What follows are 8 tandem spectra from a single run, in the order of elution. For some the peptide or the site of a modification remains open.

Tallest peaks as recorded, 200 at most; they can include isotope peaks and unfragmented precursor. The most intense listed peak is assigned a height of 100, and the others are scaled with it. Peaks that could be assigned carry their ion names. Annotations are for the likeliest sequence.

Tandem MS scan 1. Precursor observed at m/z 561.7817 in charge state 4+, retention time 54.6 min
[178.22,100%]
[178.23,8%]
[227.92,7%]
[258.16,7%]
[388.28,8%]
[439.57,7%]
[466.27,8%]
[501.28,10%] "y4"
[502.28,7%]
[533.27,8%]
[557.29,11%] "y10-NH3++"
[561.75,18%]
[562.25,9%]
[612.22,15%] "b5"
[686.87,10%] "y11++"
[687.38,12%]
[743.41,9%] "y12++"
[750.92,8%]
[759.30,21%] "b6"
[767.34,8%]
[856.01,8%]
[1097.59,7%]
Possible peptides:
  HTDEEFLK(+114.04)QASSQKPAWK (45%)
  HTDEEFLKQASSQK(+114.04)PAWK (15%)
Neutral mass: 2243.098 Da

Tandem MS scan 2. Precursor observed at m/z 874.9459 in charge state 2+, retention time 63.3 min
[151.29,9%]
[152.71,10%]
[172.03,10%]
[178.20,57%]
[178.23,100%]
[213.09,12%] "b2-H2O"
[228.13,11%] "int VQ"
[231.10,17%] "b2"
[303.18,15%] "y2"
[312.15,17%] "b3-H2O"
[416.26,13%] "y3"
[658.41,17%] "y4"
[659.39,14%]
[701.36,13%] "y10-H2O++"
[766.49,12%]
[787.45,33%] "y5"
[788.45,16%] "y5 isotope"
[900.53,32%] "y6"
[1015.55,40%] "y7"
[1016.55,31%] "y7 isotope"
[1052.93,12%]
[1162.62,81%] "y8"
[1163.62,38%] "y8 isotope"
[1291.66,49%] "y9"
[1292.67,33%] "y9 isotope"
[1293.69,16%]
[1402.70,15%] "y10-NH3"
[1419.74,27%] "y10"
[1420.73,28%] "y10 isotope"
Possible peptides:
  ETVQEFDLEK(+114.04)IQR (99%)
Modified residues: a diglycine remnant of ubiquitin on K10; Molecular formula: C75H121N21O27; Theoretical neutral mass: 1747.8741 Da; Precursor mass error: +1.8 ppm; Bond coverage: 10 of 12; Protein match: E3 ubiquitin-protein ligase RNF213 (RNF213, Q63HN8); Neutral mass: 1747.877 Da

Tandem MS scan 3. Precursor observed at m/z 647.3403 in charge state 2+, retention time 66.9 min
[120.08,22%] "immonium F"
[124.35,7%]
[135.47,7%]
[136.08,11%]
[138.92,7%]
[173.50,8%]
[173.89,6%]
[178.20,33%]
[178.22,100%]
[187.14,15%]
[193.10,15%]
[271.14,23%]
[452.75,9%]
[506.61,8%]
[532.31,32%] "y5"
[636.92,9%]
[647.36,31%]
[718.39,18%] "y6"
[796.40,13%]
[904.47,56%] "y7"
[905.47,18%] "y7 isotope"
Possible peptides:
  FK(+114.04)WWGLQSK (90%)
Modified residues: a diglycine remnant of ubiquitin on K2; Molecular formula: C63H88N16O14; Theoretical neutral mass: 1292.6666 Da; Precursor mass error: -0.4 ppm; Bond coverage: 3 of 8; Protein match: Phosphatidylinositol transfer protein beta isoform (PITPNB, P48739); Neutral mass: 1292.666 Da

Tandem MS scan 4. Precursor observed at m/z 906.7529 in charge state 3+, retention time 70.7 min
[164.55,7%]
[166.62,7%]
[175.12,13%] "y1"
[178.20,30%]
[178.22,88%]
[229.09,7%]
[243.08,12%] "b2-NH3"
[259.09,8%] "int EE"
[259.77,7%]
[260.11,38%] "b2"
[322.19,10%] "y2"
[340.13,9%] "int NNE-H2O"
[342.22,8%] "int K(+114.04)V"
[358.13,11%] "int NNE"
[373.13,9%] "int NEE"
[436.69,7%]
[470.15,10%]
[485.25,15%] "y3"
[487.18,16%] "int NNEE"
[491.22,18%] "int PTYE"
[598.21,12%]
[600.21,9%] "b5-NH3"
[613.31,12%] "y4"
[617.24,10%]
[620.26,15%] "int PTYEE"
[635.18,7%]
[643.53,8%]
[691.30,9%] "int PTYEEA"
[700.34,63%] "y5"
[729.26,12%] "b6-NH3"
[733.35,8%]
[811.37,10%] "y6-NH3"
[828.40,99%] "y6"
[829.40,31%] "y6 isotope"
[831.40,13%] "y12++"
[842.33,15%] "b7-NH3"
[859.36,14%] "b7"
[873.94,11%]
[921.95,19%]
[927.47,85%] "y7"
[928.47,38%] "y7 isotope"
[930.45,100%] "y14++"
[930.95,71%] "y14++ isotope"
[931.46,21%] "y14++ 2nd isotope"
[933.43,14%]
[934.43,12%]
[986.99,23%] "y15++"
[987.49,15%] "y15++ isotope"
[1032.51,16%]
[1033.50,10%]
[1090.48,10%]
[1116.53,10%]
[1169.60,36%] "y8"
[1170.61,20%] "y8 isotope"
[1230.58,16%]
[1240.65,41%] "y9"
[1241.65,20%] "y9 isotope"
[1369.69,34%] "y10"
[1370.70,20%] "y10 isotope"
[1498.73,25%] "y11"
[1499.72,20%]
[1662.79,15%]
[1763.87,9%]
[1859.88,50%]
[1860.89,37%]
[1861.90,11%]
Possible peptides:
  MQNNEELPTYEEAK(+114.04)VQSQYFR (99%)
Modified residues: a diglycine remnant of ubiquitin on K14; Molecular formula: C117H176N32O41S; Theoretical neutral mass: 2717.2391 Da; Precursor mass error: -0.8 ppm; Bond coverage: 15 of 20; Protein match: Angiomotin (AMOT, Q4VCS5); Neutral mass: 2717.237 Da

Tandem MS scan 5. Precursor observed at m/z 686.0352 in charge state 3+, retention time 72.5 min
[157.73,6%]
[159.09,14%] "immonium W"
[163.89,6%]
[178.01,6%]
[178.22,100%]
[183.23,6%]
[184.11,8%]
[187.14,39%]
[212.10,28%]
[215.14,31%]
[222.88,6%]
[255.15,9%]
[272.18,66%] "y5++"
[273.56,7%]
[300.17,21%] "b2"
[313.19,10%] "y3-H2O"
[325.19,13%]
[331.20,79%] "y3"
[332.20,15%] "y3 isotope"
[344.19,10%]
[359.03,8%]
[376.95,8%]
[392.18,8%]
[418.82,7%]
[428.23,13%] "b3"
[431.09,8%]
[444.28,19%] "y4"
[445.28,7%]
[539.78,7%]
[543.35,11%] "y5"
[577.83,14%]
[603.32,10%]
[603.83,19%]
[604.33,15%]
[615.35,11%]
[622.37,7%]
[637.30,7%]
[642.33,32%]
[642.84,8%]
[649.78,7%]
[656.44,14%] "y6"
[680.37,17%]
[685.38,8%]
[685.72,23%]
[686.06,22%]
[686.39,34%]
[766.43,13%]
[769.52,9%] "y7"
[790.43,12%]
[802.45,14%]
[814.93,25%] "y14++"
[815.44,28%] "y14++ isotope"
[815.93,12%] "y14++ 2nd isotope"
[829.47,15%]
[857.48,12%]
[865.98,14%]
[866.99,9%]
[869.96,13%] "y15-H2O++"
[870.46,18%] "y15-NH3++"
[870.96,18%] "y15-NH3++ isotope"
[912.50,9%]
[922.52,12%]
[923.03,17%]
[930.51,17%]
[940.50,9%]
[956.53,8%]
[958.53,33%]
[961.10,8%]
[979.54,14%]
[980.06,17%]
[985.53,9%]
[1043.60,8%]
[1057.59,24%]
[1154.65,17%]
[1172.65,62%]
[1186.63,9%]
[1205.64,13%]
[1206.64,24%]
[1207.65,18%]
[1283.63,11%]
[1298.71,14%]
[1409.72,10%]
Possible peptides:
  WIQPSASC(+57.02)DK(+114.04)ILVIPSK (90%)
Modified residues: carbamidomethylation on C8 and a diglycine remnant of ubiquitin on K10; Molecular formula: C92H150N24O27S; Theoretical neutral mass: 2055.0823 Da; Precursor mass error: +0.7 ppm; Bond coverage: 7 of 16; Protein match: Inner nuclear membrane protein Man1 (LEMD3, Q9Y2U8); Neutral mass: 2055.084 Da

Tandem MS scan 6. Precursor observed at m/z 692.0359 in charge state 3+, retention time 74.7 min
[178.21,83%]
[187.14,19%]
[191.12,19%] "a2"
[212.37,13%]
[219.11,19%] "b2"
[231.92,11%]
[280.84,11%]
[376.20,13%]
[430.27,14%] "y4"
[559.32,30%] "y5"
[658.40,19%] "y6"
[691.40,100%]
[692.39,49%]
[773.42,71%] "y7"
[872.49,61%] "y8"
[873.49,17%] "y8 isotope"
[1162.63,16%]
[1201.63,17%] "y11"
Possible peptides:
  FAANINK(+114.04)ESIVDVEGVVR (90%)
Modified residues: a diglycine remnant of ubiquitin on K7; Molecular formula: C90H148N26O30; Theoretical neutral mass: 2073.0855 Da; Precursor mass error: +0.2 ppm; Bond coverage: 7 of 17; Protein match: Aspartate--tRNA ligase, cytoplasmic (DARS1, P14868); Neutral mass: 2073.086 Da

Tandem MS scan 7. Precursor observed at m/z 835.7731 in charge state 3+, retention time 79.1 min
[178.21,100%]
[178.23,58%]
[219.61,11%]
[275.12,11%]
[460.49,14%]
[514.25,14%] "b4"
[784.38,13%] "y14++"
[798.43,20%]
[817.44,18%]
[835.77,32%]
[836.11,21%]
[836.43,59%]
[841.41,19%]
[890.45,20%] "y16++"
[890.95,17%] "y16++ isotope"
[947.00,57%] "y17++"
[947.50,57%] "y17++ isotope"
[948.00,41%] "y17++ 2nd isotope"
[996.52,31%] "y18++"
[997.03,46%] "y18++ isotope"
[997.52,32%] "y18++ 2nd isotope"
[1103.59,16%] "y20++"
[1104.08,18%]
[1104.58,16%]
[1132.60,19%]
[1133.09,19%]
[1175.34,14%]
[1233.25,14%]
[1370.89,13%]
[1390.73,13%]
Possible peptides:
  K(+114.04)GDVVIVLTGWRPGSGFTNTMR (60%)
Neutral mass: 2504.297 Da

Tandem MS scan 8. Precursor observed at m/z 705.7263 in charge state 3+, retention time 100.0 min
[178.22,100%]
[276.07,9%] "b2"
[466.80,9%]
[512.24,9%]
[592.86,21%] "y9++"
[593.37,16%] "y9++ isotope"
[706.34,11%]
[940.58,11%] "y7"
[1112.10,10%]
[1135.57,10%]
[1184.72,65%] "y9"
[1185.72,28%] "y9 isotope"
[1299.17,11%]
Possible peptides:
  DC(+57.02)TSALALVPFSIK(+114.04)PLLR (60%)
Neutral mass: 2114.157 Da

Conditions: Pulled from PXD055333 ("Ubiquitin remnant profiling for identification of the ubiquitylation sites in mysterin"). The sample under study is from Homo sapiens. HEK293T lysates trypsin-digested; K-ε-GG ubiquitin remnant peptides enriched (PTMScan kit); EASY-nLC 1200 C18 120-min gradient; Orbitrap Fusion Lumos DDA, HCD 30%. The sample: strain: HEK293T; material: cells; genotype: mysterin RING finger and ATPase mutant (H4014N/K2426A/K2775A) overexpression; extract: K-ε-GG ubiquitin remnant peptide enrichment. Protease for the digest: trypsin. Setup: Orbitrap Fusion Lumos, HCD.